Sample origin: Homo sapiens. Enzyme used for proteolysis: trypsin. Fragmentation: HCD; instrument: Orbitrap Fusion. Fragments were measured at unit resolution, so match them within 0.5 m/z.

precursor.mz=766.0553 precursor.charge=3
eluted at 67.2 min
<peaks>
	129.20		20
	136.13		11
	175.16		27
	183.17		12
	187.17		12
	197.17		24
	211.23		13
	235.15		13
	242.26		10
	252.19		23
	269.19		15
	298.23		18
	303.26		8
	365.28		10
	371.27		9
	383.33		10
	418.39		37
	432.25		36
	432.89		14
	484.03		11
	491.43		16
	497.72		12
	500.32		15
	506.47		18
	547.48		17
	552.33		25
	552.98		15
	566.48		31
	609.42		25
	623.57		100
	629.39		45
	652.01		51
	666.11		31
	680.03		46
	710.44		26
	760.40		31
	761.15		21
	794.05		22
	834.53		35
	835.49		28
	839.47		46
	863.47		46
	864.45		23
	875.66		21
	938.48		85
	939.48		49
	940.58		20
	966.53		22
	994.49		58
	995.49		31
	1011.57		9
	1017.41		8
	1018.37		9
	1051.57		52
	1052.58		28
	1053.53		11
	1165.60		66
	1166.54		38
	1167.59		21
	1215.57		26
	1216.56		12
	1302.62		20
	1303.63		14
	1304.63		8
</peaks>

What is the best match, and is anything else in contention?
1) MDRLLPHMHNIVEYMLQR, probability 0.99

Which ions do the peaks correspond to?
immonium Y (136.13); y1 (175.16); y2 (303.26); b7²⁺ (432.25); b8²⁺ (497.72); b9²⁺ (566.48); b10²⁺ (623.57); b5 (629.39); y10²⁺ (652.01); b11²⁺ (680.03); y5 (710.44); parent-H2O³⁺ (760.40); b13²⁺ (794.05); y13²⁺ (834.53); y6 (839.47); b7 (863.47); b7+i (864.45); b14²⁺ (875.66); y7 (938.48); y7+i (939.48); a8 (966.53); b8 (994.49); b8+i (995.49); y8 (1051.57); y8+i (1052.58); y9 (1165.60); y9+i (1166.54); y10 (1302.62); y10+i (1303.63)